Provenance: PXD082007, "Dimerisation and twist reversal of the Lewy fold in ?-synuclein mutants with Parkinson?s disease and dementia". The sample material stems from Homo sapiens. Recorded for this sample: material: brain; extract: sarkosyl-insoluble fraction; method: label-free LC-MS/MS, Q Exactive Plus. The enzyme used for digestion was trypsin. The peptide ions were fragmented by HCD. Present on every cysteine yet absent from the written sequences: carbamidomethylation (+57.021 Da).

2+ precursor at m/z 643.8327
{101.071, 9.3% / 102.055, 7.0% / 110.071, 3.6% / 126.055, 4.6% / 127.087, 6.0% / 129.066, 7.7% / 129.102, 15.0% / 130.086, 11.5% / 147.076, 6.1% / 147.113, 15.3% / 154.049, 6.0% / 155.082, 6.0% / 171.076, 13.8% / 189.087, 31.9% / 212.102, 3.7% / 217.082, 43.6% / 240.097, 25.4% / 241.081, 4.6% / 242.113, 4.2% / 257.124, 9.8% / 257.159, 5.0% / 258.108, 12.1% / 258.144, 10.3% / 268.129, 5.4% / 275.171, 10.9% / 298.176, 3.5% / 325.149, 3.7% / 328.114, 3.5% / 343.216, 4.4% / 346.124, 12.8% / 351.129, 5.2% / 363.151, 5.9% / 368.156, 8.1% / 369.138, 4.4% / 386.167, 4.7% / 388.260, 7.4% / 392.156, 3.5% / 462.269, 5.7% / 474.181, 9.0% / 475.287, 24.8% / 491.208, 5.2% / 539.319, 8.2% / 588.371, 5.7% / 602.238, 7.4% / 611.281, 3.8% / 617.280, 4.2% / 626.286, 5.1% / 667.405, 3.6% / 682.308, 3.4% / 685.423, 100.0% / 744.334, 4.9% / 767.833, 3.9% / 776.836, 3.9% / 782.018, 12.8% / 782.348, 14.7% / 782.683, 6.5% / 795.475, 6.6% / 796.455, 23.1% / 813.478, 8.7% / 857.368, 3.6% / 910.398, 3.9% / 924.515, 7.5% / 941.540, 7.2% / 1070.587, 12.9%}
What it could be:
  SEEQQPLSLQK (confident, 99%)
Chemical formula: C54H91N15O21; Calculated monoisotopic mass: 1285.6514 Da; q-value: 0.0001; Protein's organism: Homo sapiens; Precursor neutral mass: 1285.651 Da; Order not fixed by the main ion series: S1-E2, S8-L9
Annotated peaks:
m/z 101.071: imm Q
m/z 102.055: imm E
m/z 129.102: y1-H2O
m/z 130.086: y1-NH3
m/z 147.113: y1
m/z 189.087: a2
m/z 217.082: b2
m/z 240.097: internal EQ-H2O
m/z 257.124: internal QQ
m/z 257.159: y2-H2O
m/z 258.108: internal EQ
m/z 258.144: y2-NH3
m/z 275.171: y2
m/z 298.176: internal PLS
m/z 328.114: b3-H2O
m/z 343.216: y6²⁺
m/z 346.124: b3
m/z 368.156: internal EQQ-H2O
m/z 386.167: internal EQQ
m/z 462.269: y8-H2O²⁺
m/z 474.181: b4
m/z 475.287: y4
m/z 539.319: internal PLSLQ
m/z 588.371: y5
m/z 602.238: b5
m/z 685.423: y6
m/z 795.475: y7-H2O
m/z 796.455: y7-NH3
m/z 813.478: y7
m/z 924.515: y8-NH3
m/z 941.540: y8
m/z 1070.587: y9